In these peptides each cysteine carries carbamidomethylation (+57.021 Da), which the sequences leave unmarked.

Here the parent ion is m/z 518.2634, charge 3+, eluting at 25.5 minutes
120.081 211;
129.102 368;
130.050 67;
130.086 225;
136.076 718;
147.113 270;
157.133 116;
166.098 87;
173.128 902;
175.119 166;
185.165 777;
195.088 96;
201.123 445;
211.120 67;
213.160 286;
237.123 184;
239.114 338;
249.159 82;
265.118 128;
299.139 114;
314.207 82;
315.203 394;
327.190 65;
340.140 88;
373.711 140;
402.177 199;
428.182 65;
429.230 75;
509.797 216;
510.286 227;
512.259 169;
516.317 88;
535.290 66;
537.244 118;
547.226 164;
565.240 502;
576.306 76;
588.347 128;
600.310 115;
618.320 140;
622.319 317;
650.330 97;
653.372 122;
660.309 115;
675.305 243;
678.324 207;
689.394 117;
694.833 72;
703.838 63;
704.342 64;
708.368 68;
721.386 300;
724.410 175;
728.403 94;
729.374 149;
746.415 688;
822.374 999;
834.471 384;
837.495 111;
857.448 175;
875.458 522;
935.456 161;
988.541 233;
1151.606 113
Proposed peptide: HTYYLEGTLRGDK
Match confidence: 0.50
Also possible: HTYYLEGTIRGDK - 0.50
Precursor neutral mass: 1551.768 Da
Identified fragments (first sequence): 129.102 y1-H2O+; 130.086 y1-NH3+; 136.076 imm(Y); 147.113 y1+; 211.120 a2+; 239.114 b2+; 373.711 y7++; 402.177 b3+; 428.182 int(TYY); 429.230 y8-H2O++; 512.259 precursor-H2O+++; 537.244 a4+; 547.226 b4-H2O+; 565.240 b4+; 576.306 y10++; 588.347 y5+; 650.330 a5+; 660.309 b5-H2O+; 678.324 b5+; 689.394 y6+; 694.833 b12-H2O++; 703.838 b12++; 704.342 b12++ isotope; 708.368 y12++; 728.403 y7-H2O+; 746.415 y7+; 857.448 y8-H2O+; 875.458 y8+; 988.541 y9+; 1151.606 y10+

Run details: The proteins were cleaved with trypsin. For these measurements the instrument was Q Exactive HF and fragmentation was done by HCD.